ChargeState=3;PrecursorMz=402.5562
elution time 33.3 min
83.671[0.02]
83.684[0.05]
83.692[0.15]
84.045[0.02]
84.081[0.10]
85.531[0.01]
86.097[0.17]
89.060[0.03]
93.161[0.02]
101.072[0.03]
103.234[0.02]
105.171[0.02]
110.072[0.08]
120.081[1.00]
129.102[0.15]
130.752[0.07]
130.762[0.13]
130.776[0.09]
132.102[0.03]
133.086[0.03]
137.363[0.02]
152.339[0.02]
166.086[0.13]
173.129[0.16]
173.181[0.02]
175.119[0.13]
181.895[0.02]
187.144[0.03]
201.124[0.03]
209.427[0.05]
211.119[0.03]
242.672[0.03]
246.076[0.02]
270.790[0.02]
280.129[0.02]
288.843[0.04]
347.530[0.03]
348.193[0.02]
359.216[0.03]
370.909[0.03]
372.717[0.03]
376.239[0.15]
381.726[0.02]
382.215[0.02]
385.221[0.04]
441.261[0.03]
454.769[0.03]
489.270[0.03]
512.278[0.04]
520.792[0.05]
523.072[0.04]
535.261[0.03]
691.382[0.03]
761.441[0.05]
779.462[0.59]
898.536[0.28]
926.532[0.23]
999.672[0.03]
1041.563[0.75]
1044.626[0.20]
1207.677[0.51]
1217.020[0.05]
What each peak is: y_1 at 166.086, y_2 at 280.129, b_4++ at 242.672, b_7 at 779.462, b_8 at 926.532, b_9++ at 520.792, b_2-NH3 at 211.119, b_7-NH3++ at 381.726, b_8-H2O++ at 454.769, b_9-NH3++ at 512.278, a_8 at 898.536, imm(K-NH3) at 84.081, imm(H) at 110.072, imm(F) at 120.081
Possible identities:
#1 ARKKGTHFNF: 0.90
Theoretical neutral mass: 1204.6465 Da; Mass error: +0.2 ppm; Matched intensity: 42%; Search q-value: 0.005; Protein match: Histone deacetylase complex subunit SAP18 (SAP18, O00422); Residues: 80-89; Taxon: Homo sapiens

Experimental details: Species: Homo sapiens. Survey of the MHC class I immunopeptidome of primary high-grade serous ovarian cancer tumors to find tumor-specific antigens, including those from non-exonic and aberrantly expressed sequences. Each tumor was analysed separately, with some tumors injected twice; there are no treatment or control groups. Sample details: material: ovarian tumor tissue; clinical group: high-grade serous ovarian carcinoma; extract: MHC class I immunoprecipitated peptides (W6/32). Enzyme field: none; sample not digested. Data were collected on Q Exactive HF.